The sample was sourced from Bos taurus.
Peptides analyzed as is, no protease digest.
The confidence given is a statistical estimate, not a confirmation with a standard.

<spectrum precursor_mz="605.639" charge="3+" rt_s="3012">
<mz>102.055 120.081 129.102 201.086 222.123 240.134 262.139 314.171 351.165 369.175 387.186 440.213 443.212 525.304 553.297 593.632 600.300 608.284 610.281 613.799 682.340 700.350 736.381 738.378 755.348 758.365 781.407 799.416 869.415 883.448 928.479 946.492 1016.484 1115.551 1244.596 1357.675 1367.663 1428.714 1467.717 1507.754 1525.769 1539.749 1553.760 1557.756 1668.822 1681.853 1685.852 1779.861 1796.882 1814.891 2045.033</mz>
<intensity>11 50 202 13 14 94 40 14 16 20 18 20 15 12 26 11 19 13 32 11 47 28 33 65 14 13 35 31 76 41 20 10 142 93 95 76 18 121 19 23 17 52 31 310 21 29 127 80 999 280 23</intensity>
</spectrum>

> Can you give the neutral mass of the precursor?
1813.895 Da, obtained as 3 × (m/z − 1.00728).

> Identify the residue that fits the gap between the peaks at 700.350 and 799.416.
Between the peaks lies a gap of 99.066, matching valine (V), for which the residue mass is 99.068.

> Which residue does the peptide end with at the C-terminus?
Residue: aspartate (D).

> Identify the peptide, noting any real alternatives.
EKEAIEVFMKNSFKD
Chance of being right: 0.99

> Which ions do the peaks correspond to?
102.06: a1, 120.08: immonium F, 201.09: EA internal, 240.13: b2-H2O, 262.14: y2, 314.17: EAI internal, 369.18: b3-H2O, 387.19: b3, 440.21: b4-H2O, 443.21: EAIE internal, 553.30: b5-H2O, 610.28: y5, 613.80: y10-H2O(2+), 682.34: b6-H2O, 700.35: b6, 738.38: y6, 781.41: b7-H2O, 799.42: b7, 869.42: y7, 928.48: b8-H2O, 946.49: b8, 1016.48: y8, 1115.55: y9, 1244.60: y10, 1357.68: y11, 1428.71: y12, 1525.77: a13, 1539.75: y13-H2O, 1553.76: b13, 1557.76: y13, 1668.82: y14-NH3, 1681.85: b14, 1685.85: y14, 1814.89: precursor

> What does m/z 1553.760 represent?
m/z 1553.760 is due to b13, that is, the first 13 residues (EKEAIEVFMKNSF), charge 1+.

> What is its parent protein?
GB1/RHD3-type G domain-containing protein (LOC132342100, F1MDI9), residues 221 to 235; it is shared, with other genes numbering 2.

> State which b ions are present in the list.
b3, b6, b7, b8, b13 and b14.